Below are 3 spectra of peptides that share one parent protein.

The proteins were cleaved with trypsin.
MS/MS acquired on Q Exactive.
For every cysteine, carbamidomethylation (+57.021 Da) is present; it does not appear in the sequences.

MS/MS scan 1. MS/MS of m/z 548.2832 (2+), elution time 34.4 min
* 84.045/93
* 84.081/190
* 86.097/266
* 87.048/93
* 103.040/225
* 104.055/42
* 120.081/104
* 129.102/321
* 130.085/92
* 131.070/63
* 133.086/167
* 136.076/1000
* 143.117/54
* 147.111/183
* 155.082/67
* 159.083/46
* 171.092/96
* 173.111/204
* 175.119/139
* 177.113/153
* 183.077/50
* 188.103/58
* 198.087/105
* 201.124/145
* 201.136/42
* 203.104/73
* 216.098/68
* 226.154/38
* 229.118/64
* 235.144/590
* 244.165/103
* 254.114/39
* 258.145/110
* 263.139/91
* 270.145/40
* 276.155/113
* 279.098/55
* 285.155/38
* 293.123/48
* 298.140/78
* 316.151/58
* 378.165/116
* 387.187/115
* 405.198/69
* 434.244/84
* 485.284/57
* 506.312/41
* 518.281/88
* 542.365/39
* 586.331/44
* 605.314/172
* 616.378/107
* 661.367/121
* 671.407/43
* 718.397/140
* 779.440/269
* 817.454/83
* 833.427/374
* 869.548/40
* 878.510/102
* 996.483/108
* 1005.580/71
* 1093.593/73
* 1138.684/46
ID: VYDLSLEEK
Certainty: 99%
Marked peaks:
84.045 → imm(E-18)
84.081 → imm(K-17)
86.097 → imm(L/I)
129.102 → y1-18
130.085 → y1-17
136.076 → imm(Y)
147.111 → y1
201.124 → int LS
229.118 → int DL
235.144 → a2
258.145 → y2-18
263.139 → b2
276.155 → y2
279.098 → int YD
298.140 → int DLS-18
316.151 → int DLS
378.165 → b3
387.187 → y3-18
405.198 → y3
518.281 → y4
605.314 → y5
718.397 → y6
833.427 → y7
996.483 → y8

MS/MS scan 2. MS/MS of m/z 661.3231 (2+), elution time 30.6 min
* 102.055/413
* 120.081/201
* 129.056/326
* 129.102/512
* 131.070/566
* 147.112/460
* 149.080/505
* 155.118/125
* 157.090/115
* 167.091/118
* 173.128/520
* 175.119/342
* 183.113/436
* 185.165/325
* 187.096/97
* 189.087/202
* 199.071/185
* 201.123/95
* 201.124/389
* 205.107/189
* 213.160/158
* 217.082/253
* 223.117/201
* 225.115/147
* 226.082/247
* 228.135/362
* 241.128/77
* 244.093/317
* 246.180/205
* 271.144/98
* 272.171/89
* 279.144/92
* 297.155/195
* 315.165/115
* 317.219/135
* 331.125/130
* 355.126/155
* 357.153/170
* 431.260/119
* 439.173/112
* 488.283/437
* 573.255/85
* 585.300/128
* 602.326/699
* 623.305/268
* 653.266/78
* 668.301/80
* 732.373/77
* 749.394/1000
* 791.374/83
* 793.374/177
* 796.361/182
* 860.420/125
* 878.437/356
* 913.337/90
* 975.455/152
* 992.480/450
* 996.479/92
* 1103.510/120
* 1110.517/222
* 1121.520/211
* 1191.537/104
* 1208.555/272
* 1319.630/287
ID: LSENEFNGNAVK
Certainty: 99%
Marked peaks:
102.055 → imm(E)
120.081 → imm(F)
129.102 → y1-18
147.112 → y1
173.128 → a2
183.113 → b2-18
189.087 → int SE-28
199.071 → int SE-18
201.124 → b2
217.082 → int SE
226.082 → int EN-18
244.093 → int EN
246.180 → y2
317.219 → y3
331.125 → int SEN
357.153 → int NGNA
431.260 → y4
488.283 → y5
573.255 → b5
585.300 → y6-17
602.326 → y6
732.373 → y7-17
749.394 → y7
860.420 → y8-18
878.437 → y8
975.455 → y9-17
992.480 → y9
1103.510 → y10-18
1121.520 → y10
1191.537 → y11-17
1208.555 → y11

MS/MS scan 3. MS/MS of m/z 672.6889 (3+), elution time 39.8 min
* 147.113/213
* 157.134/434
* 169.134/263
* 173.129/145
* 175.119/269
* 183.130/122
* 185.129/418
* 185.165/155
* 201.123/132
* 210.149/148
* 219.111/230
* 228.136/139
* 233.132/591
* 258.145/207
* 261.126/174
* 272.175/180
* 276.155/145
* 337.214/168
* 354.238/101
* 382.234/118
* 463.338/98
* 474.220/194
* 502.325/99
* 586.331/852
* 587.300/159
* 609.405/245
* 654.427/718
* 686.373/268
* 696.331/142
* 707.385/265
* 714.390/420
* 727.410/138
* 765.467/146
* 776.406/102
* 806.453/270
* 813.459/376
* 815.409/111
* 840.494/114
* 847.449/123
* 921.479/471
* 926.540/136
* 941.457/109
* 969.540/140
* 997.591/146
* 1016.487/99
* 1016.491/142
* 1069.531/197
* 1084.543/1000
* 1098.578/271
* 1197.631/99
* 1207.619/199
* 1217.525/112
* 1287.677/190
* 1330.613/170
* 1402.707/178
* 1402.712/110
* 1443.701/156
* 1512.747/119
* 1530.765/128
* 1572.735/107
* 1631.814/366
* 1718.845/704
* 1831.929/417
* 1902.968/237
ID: LALSTQDEEERIELLEK
Certainty: 99%
Marked peaks:
147.113 → y1
157.134 → a2
185.129 → b2
258.145 → y2-18
276.155 → y2
502.325 → y4
1287.677 → y10
1402.707 → y11
1512.747 → y12-18
1530.765 → y12
1631.814 → y13
1718.845 → y14
1831.929 → y15
1902.968 → y16
Probable second peptide in the scan: M[+15.9949]IYDVNSALFR, 2+, precursor 672.84. Ions: y1 175.119, b2 261.126, y6 707.385, y7 806.453, y8 921.479, y9 1084.543, y10 1197.631

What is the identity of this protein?
RRM domain-containing protein (LOC112282623, A0A2K1LBV4, Physcomitrium patens).

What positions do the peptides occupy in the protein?
VYDLSLEEK (101-109), LSENEFNGNAVK (280-291), LALSTQDEEERIELLEK (431-447).

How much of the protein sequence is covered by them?
38 of 523 residues (7%).